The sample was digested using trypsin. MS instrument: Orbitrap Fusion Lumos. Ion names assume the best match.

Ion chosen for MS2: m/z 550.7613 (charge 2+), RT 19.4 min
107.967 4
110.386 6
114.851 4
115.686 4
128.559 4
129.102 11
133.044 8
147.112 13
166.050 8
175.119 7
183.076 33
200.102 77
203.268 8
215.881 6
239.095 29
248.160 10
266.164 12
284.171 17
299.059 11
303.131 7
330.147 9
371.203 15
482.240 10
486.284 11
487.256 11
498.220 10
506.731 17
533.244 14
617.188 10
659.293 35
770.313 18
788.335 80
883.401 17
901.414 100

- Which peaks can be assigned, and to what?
  147.112 (y1 +K); 284.171 (y2 +H); 371.203 (y3 +S); 659.293 (y5 +C(cam)Q); 330.147 (y5^2); 788.335 (y6 +E); 901.414 (y7 +I); 200.102 (b2 +AQ); 129.102 (y1-18); 482.240 (y4-17); 883.401 (y7-18); 506.731 (y8-17^2); 183.076 (b2-17); 133.044 (Imm-C(cam))

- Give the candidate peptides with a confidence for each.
  AQIEC(cam)QSHK
Match confidence: high, 99%